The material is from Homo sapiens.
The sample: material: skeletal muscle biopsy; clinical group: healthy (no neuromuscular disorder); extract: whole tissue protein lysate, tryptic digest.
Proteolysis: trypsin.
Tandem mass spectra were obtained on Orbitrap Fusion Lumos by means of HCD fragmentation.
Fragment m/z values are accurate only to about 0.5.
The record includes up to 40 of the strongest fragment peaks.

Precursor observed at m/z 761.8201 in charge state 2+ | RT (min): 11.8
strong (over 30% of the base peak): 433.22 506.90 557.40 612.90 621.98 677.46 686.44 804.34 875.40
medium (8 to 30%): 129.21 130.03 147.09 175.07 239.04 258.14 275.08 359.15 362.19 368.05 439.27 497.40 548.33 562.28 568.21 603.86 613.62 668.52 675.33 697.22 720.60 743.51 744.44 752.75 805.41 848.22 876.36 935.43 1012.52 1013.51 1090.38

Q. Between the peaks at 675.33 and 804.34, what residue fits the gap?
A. A residue mass of 129.04, that of glutamate (E), matches the observed gap of 129.01.

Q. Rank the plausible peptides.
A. C[+47.9847]EETHAELEASQK (prob. 0.90)

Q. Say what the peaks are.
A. y1 at 147.09, y2-17 at 258.14, y2 at 275.08, y3 at 362.19, y4 at 433.22, y9^2 at 506.90, y10-18^2 at 548.33, y10^2 at 557.40, y5 at 562.28, y11-18^2 at 612.90, y11^2 at 621.98, y6 at 675.33, y12-18^2 at 677.46, y12^2 at 686.44, parent-18^2 at 752.75, y7 at 804.34, y7+i at 805.41, b7 at 848.22, y8 at 875.40, y8+i at 876.36, y9 at 1012.52, y9+i at 1013.51, b9 at 1090.38

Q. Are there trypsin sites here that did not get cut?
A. None present.

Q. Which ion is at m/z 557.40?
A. m/z 557.40 is due to y10^2, that is, the last 10 residues (THAELEASQK), charge 2+.

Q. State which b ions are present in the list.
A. b7 and b9.

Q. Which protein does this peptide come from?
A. Myosin-2 (MYH2, Q9UKX2), residues 1466 to 1478; number of other genes with the same peptide: 1.